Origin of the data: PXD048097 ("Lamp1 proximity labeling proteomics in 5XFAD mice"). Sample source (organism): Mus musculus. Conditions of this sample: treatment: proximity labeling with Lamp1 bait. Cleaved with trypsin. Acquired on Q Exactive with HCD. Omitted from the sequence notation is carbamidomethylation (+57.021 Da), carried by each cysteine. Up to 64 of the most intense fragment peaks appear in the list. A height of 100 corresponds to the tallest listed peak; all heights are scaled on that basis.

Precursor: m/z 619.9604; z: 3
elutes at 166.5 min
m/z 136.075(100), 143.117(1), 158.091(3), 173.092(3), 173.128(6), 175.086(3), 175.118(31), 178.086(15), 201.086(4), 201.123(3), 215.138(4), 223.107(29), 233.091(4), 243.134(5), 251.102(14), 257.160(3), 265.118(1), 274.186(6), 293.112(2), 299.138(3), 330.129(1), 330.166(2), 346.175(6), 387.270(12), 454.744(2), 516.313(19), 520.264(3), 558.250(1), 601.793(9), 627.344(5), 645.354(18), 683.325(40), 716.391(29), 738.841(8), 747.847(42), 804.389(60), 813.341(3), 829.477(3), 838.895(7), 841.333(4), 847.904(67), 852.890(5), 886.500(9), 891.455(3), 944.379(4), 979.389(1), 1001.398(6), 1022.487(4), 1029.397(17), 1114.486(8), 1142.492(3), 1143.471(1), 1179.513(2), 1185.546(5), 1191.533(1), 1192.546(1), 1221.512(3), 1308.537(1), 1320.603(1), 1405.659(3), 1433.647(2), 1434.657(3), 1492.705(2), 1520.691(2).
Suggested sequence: unknown
Observed mass: 1856.859 Da